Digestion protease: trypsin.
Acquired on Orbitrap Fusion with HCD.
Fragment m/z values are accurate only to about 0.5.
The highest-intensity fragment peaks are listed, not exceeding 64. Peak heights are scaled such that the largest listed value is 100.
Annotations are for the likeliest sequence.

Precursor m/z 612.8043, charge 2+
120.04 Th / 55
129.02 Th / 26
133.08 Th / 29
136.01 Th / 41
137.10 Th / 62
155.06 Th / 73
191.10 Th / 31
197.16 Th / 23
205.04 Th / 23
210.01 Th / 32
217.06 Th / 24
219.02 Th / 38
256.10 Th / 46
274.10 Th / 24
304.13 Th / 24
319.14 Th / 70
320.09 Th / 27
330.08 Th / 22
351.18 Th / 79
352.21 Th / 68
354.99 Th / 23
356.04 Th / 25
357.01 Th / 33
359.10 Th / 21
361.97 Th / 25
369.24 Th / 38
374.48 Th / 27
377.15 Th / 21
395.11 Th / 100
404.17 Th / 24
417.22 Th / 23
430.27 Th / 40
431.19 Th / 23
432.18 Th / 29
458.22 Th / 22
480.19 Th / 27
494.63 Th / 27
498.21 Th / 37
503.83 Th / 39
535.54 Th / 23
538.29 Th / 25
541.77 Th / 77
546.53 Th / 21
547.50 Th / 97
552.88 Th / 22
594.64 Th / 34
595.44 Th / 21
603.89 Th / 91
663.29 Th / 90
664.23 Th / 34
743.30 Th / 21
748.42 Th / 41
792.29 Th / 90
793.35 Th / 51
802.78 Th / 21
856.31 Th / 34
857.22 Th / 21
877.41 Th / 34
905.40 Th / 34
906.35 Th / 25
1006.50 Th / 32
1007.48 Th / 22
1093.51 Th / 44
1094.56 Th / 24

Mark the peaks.
y1-H2O = 137.10 | y1 = 155.06 | a2 = 191.10 | b2 = 219.02 | y2 = 256.10 | b3-H2O = 330.08 | y3 = 369.24 | y4-H2O = 480.19 | y4 = 498.21 | y8++ = 503.83 | y9++ = 547.50 | precursor-H2O++ = 603.89 | y6 = 748.42 | b7 = 856.31 | b7 iso1 = 857.22 | y7 = 877.41 | y8 = 1006.50 | y8 iso1 = 1007.48 | y9 = 1093.51 | y9 iso1 = 1094.56

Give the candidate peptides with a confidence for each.
MSEEHLELTK[+8.0142]
Match confidence: 99%

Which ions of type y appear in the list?
y1, y2, y3, y4, y6, y7, y8 and y9.

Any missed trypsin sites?
None were missed.